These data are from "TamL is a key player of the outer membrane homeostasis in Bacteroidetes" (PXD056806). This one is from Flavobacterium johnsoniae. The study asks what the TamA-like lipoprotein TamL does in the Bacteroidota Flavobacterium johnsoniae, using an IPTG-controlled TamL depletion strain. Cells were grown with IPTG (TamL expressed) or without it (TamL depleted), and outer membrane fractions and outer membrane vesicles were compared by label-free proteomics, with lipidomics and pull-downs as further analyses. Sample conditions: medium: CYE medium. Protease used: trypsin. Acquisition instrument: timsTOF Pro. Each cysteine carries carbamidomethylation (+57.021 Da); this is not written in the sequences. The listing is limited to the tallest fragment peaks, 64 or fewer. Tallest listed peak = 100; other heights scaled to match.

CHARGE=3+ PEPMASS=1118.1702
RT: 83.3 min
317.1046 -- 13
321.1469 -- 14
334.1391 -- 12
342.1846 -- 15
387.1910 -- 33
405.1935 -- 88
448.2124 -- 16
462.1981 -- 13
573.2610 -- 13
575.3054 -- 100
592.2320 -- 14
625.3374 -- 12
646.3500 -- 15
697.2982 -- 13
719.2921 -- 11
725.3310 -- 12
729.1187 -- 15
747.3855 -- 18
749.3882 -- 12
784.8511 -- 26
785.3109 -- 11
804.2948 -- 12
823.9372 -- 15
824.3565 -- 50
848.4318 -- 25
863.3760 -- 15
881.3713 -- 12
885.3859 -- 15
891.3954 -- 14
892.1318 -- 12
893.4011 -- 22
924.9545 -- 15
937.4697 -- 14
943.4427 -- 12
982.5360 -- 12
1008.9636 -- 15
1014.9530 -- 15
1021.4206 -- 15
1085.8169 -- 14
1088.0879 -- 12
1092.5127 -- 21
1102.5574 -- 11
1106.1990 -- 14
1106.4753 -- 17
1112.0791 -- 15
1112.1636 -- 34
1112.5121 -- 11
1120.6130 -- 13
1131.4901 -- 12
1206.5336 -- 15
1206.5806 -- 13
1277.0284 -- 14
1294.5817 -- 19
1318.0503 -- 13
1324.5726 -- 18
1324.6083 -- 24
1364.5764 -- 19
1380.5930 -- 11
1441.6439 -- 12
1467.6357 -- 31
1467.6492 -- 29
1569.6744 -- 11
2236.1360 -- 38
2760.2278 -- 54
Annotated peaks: {"405.1935": "y3", "575.3054": "y5", "646.3500": "y6", "747.3855": "y7", "848.4318": "y8", "1092.5127": "y10", "1206.5336": "y11", "1380.5930": "y13", "1467.6492": "y14", "448.2124": "b4", "824.3565": "b7", "1324.6083": "b11", "387.1910": "y3-H2O", "725.3310": "y14-H2O++", "1106.4753": "b9-H2O", "1364.5764": "b12-NH3", "1112.1636": "precursor-NH3+++", "334.1391": "int. GEF"}
Assignment: VGYQFNDNWTVGGEFAVSSSNDETTAGIEEK picked at isotope +1
Match confidence: high, 90%
Mods: none | Monoisotopic mass: 3350.4851 Da | Bonds covered: 12 of 30 | Protein: Outer membrane protein beta-barrel domain-containing protein (SAMN05444388_101417, O30488) | Location: 54-84 | Taxon: Flavobacterium johnsoniae | Order not fixed by the main ion series: V1-Q4, F5-D7, N8-V11, G12-V17, D22-E23, G27-I28, E29-K31